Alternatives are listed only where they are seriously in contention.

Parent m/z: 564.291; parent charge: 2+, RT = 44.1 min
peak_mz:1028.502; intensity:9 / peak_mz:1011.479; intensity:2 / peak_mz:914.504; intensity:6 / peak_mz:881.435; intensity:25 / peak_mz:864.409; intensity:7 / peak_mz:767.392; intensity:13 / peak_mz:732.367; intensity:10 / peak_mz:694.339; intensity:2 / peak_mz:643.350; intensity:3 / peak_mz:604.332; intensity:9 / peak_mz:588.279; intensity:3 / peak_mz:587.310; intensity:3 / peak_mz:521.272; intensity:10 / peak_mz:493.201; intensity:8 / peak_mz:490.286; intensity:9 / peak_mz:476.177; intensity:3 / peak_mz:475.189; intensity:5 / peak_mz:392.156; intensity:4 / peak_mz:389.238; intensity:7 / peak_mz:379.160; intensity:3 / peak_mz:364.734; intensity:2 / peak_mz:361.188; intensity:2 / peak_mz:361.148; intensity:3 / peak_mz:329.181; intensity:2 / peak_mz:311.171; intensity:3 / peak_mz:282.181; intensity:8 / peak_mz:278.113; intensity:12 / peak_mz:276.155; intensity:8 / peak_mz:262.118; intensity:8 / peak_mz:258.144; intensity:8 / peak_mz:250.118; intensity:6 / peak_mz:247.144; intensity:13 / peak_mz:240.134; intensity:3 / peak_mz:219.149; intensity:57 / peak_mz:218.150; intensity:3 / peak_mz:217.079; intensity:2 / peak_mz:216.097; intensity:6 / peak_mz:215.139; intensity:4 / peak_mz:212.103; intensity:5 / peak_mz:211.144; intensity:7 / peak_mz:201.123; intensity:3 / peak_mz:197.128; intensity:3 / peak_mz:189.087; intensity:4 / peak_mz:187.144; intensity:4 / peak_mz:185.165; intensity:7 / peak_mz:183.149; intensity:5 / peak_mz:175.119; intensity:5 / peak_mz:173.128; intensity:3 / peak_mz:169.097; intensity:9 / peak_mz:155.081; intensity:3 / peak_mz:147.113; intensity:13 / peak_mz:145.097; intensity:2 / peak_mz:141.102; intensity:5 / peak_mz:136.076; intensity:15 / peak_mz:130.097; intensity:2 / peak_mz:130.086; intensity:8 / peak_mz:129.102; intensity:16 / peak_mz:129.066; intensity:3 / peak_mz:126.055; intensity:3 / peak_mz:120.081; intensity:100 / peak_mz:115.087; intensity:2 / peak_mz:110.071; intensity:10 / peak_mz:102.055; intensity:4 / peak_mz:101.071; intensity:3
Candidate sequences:
1. VFNYNTLEK, probability 99%
Explained intensity: 73%
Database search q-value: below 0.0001
Protein: Coatomer subunit beta' (beta'COP, O62621)
Species: Drosophila melanogaster
Residues whose order the peaks leave open: none
What each peak is:
147.11  y1+
276.16  y2+
389.24  y3+
490.29  y4+
604.33  y5+
767.39  y6+
881.44  y7+
1028.50  y8+
247.14  b2+
361.19  b3+
129.10  y1-H2O+
130.09  y1-NH3+
258.14  y2-H2O+
864.41  y7-NH3+
1011.48  y8-NH3+
219.15  a2+
187.14  TL-CO internal
197.13  TL-H2O internal
215.14  TL internal
216.10  NT internal
250.12  NY-CO internal
262.12  FN internal
278.11  NY internal
311.17  NTL-H2O internal
329.18  NTL internal
361.15  YNT-H2O internal
379.16  YNT internal
392.16  NYN internal
493.20  NYNT internal
102.06  immonium E
120.08  immonium F
136.08  immonium Y

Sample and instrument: The sample was obtained from Drosophila melanogaster. Cleavage enzyme: trypsin. Recorded with HCD fragmentation (instrument: Q Exactive).